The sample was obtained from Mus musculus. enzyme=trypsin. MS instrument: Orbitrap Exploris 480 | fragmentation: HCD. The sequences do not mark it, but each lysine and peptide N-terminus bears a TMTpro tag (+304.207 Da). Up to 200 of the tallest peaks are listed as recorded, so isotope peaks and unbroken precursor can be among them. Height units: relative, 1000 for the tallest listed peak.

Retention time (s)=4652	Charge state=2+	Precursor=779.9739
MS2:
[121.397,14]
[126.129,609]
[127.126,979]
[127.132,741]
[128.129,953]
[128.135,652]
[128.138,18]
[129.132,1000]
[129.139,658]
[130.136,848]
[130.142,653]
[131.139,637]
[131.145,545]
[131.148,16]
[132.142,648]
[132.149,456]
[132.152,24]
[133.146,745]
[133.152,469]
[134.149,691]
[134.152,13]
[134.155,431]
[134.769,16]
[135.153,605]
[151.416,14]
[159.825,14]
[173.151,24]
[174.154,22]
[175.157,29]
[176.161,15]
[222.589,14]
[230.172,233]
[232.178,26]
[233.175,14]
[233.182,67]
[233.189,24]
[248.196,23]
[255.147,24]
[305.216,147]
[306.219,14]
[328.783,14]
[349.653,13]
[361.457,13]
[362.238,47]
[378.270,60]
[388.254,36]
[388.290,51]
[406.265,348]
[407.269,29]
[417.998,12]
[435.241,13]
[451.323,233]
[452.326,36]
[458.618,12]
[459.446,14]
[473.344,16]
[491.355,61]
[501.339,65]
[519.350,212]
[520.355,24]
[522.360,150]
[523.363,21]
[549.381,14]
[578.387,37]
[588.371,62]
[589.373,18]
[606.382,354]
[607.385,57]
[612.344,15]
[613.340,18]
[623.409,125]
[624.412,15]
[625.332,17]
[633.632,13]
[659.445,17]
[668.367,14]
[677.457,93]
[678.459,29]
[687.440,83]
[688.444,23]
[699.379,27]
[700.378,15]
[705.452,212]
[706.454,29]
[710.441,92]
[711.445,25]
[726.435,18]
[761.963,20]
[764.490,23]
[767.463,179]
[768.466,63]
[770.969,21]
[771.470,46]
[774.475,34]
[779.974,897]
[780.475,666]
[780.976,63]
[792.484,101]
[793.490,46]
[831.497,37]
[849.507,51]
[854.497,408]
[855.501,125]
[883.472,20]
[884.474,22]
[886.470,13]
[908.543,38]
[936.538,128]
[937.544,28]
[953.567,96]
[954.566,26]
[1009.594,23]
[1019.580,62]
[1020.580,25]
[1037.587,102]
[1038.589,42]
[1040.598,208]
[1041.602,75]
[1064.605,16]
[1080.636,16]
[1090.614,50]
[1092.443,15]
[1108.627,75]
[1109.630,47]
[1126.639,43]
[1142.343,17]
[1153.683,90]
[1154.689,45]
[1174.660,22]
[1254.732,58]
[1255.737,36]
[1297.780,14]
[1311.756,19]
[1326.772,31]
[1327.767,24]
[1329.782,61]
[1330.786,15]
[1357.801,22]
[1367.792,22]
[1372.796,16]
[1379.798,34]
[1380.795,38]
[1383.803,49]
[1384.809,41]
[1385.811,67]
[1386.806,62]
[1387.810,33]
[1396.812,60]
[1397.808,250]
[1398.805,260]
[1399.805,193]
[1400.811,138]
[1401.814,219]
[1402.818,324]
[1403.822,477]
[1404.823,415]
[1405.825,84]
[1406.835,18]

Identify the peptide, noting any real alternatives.
1. TISVSGSTAK | secure

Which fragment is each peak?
{"126.129": "reporter", "127.126": "reporter", "127.132": "reporter", "128.129": "reporter", "128.135": "reporter", "128.138": "reporter", "129.132": "reporter", "129.139": "reporter", "130.136": "reporter", "130.142": "reporter", "131.139": "reporter", "131.145": "reporter", "131.148": "reporter", "132.142": "reporter", "132.149": "reporter", "132.152": "reporter", "133.146": "reporter", "133.152": "reporter", "134.149": "reporter", "134.152": "reporter", "134.155": "reporter", "135.153": "reporter", "305.216": "tag ion", "306.219": "tag ion+i", "378.270": "a(1)", "406.265": "b(1)", "407.269": "b(1)+i", "451.323": "y(1)", "452.326": "y(1)+i", "491.355": "a(2)", "501.339": "b(2)-H2O", "519.350": "b(2)", "520.355": "b(2)+i", "522.360": "y(2)", "523.363": "y(2)+i", "578.387": "a(3)", "588.371": "b(3)-H2O", "589.373": "b(3)-H2O+i", "606.382": "b(3)", "607.385": "b(3)+i", "623.409": "y(3)", "624.412": "y(3)+i", "677.457": "a(4)", "678.459": "a(4)+i", "687.440": "b(4)-H2O", "688.444": "b(4)-H2O+i", "705.452": "b(4)", "706.454": "b(4)+i", "710.441": "y(4)", "711.445": "y(4)+i", "764.490": "a(5)", "767.463": "y(5)", "768.466": "y(5)+i", "770.969": "precursor-H2O²⁺", "774.475": "b(5)-H2O", "779.974": "precursor²⁺", "780.475": "precursor²⁺+i", "780.976": "precursor²⁺+2i", "792.484": "b(5)", "793.490": "b(5)+i", "831.497": "b(6)-H2O", "849.507": "b(6)", "854.497": "y(6)", "855.501": "y(6)+i", "908.543": "a(7)", "936.538": "b(7)", "937.544": "b(7)+i", "953.567": "y(7)", "954.566": "y(7)+i", "1009.594": "a(8)", "1019.580": "b(8)-H2O", "1020.580": "b(8)-H2O+i", "1037.587": "b(8)", "1038.589": "b(8)+i", "1040.598": "y(8)", "1041.602": "y(8)+i", "1080.636": "a(9)", "1090.614": "b(9)-H2O", "1108.627": "b(9)", "1109.630": "b(9)+i", "1153.683": "y(9)", "1154.689": "y(9)+i"}

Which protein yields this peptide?
DmX-like protein 2 (Dmxl2, Q8BPN8), residues 1397 to 1406.

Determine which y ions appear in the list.
y1, y2, y3, y4, y5, y6, y7, y8 and y9.

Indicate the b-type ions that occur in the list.
b1, b2, b3, b4, b5, b6, b7, b8 and b9.